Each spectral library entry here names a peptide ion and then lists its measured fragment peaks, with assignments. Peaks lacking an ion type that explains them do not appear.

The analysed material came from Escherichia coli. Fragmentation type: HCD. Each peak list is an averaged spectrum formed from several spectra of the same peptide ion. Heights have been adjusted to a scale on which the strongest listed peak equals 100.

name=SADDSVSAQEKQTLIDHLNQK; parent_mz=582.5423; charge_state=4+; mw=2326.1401
mz	int	label
185.057	27	int. DS-H2O
187.146	49	int. TL-CO
203.068	30	int. DS
215.140	14	int. TL
231.063	50	int. DD
274.105	22	b3
300.085	61	int. DDS-H2O
318.095	51	int. DDS
320.184	15	y5 2+
389.217	28	y3
502.302	21	y4
584.984	26	y15 3+
618.007	14	y16 3+
639.362	47	y5
669.385	15	y11 2+
723.703	14	y19 3+
754.389	53	y6
789.425	22	y13-NH3 2+
833.455	30	y14 2+
867.474	42	y7
868.467	49	y15-NH3 2+
876.971	100	y15 2+
926.507	16	y16 2+
980.561	18	y8
1081.611	23	y9
1209.669	14	y10
Assignment confidence: 0.99

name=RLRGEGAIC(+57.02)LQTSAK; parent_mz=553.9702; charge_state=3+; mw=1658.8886
mz	int	label
129.102	100	y1-H2O
130.086	56	y1-NH3
147.113	67	y1
200.139	11	y2-H2O
201.124	9	y2-NH3
218.150	32	y2
305.183	18	y3
406.229	12	y4
507.270	22	b9 2+
563.808	13	b10 2+
627.838	19	b11 2+
678.367	10	b12 2+
721.879	11	b13 2+
723.385	13	b7-NH3
743.401	11	y14-H2O 2+
743.901	12	y14-H2O 2+ isotope
807.402	10	y7
Assignment confidence: 0.99